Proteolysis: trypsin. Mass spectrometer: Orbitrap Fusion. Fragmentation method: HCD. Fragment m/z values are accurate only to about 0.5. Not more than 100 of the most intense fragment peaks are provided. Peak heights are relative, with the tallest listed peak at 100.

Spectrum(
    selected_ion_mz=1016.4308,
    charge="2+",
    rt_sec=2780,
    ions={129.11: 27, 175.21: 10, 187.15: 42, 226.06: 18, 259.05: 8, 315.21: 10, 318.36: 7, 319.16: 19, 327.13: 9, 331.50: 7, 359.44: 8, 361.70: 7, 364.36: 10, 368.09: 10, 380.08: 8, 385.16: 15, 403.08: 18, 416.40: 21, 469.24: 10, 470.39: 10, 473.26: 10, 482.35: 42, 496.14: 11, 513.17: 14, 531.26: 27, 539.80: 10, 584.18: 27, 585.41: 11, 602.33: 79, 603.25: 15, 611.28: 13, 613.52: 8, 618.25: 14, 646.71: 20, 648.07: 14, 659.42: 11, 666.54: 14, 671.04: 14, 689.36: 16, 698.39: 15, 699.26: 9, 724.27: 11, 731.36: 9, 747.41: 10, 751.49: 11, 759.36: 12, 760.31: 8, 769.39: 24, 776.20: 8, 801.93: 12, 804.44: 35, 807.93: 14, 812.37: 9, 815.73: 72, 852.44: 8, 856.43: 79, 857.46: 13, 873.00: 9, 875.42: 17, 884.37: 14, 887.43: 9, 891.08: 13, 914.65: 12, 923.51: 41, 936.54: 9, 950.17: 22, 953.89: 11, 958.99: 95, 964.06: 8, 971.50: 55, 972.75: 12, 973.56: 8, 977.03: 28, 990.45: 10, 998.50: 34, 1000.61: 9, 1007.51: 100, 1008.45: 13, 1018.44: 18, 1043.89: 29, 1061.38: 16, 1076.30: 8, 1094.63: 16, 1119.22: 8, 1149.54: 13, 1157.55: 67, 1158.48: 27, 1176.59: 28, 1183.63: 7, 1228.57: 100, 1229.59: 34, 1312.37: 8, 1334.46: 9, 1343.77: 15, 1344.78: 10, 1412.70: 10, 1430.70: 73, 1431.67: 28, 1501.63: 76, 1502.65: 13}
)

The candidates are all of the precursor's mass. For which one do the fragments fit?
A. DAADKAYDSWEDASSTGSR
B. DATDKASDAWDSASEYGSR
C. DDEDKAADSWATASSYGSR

Option B. How many b and y ions does each candidate match? 8 for A, 29 for B and 8 for C.

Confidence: firm, 99%
Ions assigned:
* 175.21 = y1+
* 187.15 = b2+
* 319.16 = y3+
* 385.16 = b4-H2O+
* 403.08 = b4+
* 482.35 = y4+
* 531.26 = b5+
* 602.33 = b6+
* 603.25 = b6+ isotope
* 611.28 = y5+
* 689.36 = b7+
* 698.39 = y6+
* 699.26 = y6+ isotope
* 751.49 = y14++ or y7-H2O+
* 769.39 = y7+
* 804.44 = b8+
* 815.73 = y15++
* 856.43 = y8+
* 873.00 = y16++
* 875.42 = b9+
* 923.51 = y17++
* 958.99 = y18++
* 971.50 = y9+
* 1007.51 = p-H2O++
* 1061.38 = b10+
* 1157.55 = y10+
* 1176.59 = b11+
* 1228.57 = y11+
* 1229.59 = y11+ isotope
* 1334.46 = b13+
* 1430.70 = y13+
* 1431.67 = y13+ isotope
* 1501.63 = y14+
* 1502.65 = y14+ isotope